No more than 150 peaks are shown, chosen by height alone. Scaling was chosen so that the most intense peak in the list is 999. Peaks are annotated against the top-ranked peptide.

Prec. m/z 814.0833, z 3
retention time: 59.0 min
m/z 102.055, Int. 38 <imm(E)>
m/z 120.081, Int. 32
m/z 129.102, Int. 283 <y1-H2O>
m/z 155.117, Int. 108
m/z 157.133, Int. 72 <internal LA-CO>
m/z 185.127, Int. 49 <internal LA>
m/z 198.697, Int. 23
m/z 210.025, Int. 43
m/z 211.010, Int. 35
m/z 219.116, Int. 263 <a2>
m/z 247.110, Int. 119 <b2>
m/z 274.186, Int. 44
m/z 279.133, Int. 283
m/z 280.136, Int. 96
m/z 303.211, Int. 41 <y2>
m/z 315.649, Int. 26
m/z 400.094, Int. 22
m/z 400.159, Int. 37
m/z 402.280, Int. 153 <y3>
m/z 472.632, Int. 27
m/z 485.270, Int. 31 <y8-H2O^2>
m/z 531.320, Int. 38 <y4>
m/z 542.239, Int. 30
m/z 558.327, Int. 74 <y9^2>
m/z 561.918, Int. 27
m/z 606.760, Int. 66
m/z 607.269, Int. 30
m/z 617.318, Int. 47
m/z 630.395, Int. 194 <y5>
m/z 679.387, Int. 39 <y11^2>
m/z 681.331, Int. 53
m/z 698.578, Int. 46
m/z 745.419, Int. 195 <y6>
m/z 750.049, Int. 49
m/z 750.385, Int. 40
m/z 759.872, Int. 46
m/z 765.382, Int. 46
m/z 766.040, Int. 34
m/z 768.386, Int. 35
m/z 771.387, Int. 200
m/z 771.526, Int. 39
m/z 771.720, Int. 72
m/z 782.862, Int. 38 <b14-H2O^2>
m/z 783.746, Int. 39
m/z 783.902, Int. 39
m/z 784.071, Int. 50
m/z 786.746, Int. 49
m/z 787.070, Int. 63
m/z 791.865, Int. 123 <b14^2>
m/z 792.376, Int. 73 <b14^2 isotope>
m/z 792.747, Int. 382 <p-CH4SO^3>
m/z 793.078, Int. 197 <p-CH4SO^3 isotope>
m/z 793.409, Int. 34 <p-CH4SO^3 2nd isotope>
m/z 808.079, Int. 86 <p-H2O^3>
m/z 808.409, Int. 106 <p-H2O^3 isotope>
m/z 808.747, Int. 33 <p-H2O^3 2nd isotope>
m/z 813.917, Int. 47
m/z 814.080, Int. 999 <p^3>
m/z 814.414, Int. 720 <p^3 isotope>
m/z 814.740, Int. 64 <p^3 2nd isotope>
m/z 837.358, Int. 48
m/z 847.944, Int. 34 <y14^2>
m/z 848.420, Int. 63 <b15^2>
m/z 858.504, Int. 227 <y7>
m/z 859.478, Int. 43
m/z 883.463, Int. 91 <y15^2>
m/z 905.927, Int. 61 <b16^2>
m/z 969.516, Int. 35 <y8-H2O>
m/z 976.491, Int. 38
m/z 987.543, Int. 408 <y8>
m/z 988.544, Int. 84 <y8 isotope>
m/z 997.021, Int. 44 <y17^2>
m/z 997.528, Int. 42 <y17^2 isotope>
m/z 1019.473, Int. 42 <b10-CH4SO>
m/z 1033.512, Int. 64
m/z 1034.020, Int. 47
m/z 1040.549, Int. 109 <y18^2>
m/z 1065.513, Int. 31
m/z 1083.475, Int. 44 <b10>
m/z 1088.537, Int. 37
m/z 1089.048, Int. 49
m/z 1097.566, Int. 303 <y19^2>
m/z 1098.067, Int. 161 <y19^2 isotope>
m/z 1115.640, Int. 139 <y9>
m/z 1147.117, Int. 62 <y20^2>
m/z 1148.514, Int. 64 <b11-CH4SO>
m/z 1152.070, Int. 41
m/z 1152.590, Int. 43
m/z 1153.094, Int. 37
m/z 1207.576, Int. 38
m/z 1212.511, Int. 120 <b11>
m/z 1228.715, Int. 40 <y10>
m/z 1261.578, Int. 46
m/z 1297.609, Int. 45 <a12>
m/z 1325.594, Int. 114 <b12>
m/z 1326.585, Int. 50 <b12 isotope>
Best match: M(ox)VNSNLASVEELKEIDVEVRK + a sodium ion in place of a proton (+21.982 Da) (site open) 90%
Precursor neutral mass: 2439.228 Da

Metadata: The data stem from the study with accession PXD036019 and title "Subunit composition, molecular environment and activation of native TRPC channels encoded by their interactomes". Organisms in this study: Mus musculus and Rattus norvegicus. The study characterises the subunit composition and interactomes of native TRPC channel complexes in rodent brain by affinity purification of solubilised plasma membrane fractions with TRPC isoform-specific antibodies, followed by LC-MS/MS. Purifications from rat and mouse brain use different detergents, and purifications from TRPC knockout mouse brains serve as specificity controls. Sample details: material: brain plasma membrane-enriched fraction; genotype: TRPC1 knockout; treatment: affinity purification with anti-TRPC1 antibodies (1A+1B); extract: solubilised in ComplexioLyte CL-91. Protease used: trypsin.